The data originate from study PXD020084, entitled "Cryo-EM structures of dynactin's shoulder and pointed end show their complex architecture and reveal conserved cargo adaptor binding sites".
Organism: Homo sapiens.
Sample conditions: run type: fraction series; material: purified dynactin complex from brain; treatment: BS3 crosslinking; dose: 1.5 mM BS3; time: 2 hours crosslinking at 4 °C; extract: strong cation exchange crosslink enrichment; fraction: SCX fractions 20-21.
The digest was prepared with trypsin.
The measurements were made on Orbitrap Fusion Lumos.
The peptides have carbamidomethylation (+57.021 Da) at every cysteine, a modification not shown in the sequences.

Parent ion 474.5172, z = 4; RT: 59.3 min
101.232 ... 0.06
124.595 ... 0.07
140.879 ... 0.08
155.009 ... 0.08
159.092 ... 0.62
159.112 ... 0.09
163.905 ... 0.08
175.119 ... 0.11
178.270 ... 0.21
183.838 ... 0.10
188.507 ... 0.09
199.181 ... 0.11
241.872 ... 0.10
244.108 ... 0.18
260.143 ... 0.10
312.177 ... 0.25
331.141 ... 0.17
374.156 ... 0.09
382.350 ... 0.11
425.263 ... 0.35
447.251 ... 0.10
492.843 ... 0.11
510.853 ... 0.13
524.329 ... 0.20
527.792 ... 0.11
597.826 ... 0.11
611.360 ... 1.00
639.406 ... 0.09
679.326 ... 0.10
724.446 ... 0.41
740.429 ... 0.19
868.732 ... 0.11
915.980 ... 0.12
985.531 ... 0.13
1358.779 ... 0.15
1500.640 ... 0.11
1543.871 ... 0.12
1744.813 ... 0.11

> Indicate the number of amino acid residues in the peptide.
It contains 16 residues.

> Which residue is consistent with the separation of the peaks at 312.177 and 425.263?
The separation is 113.086, consistent with leucine or isoleucine (L/I) at residue mass 113.084.

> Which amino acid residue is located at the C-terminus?
That is arginine (R).

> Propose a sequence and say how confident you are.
{"LLRLDETSGWLSVLHR": 0.99}

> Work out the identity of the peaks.
175.12 y1; 312.18 y2; 425.26 y3; 524.33 y4; 611.36 y5; 724.45 y6; 527.79 y9^2+; 740.43 b6; 985.53 b9; 447.25 y7-NH3^2+; 199.18 a2; 244.11 int GW; 331.14 int SGW; 159.09 immonium W

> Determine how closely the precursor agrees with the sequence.
m/z (calc) = 474.5179; error = -1.5 ppm.

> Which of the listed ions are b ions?
b6 and b9.